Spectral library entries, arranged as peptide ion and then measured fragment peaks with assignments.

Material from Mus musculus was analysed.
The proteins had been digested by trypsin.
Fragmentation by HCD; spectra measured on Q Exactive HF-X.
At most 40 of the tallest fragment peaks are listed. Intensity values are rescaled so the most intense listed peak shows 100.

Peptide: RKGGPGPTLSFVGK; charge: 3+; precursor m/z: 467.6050
110.072 = 39
120.081 = 98 = immonium F
129.102 = 100 = y1-H2O+
136.076 = 37
147.113 = 39 = y1+
175.119 = 39
201.123 = 11
204.134 = 24 = y2+
214.484 = 14
233.165 = 11
246.156 = 35
254.122 = 10
303.207 = 8
360.237 = 7
367.209 = 6 = b8-H2O++
376.215 = 5 = b8++
397.216 = 8
399.247 = 9 = b4+
410.890 = 12
525.330 = 10 = a6+
537.303 = 10 = y5+
553.321 = 18 = b6+
567.305 = 10
588.293 = 16
590.315 = 14
645.354 = 7
650.376 = 7 = b7+
674.389 = 10
688.326 = 22
693.402 = 8
701.374 = 3
702.315 = 4
719.873 = 7
720.378 = 8
751.430 = 10
819.400 = 3
821.436 = 6
822.450 = 3
940.491 = 3
1060.566 = 3
Reliability: confident

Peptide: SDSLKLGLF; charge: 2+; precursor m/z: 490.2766
70.066 = 18
72.081 = 19
84.045 = 3
84.081 = 32 = immonium K-NH3
86.097 = 74 = immonium L/I
88.040 = 4 = immonium D
120.081 = 83 = immonium F
129.102 = 50
131.082 = 14
157.061 = 65
166.086 = 100 = y1+
175.071 = 58 = a2+
201.123 = 7 = internal SL
203.066 = 62 = b2+
272.088 = 12 = b3-H2O+
279.170 = 5 = y2+
284.197 = 6 = internal LGL
290.099 = 12 = b3+
300.297 = 3
329.219 = 5 = internal SLK
357.177 = 8
367.269 = 4
384.298 = 4
385.173 = 5 = b4-H2O+
412.292 = 24 = internal LKLG
442.302 = 12 = internal SLKL
449.277 = 3 = y4+
485.308 = 4
499.324 = 6
525.377 = 4
577.372 = 25 = y5+
584.417 = 4
612.409 = 14
626.351 = 6 = b6-H2O+
683.374 = 5 = b7-H2O+
690.455 = 8 = y6+
701.383 = 10 = b7+
777.488 = 17 = y7+
796.451 = 3 = b8-H2O+
814.462 = 4 = b8+
Reliability: confident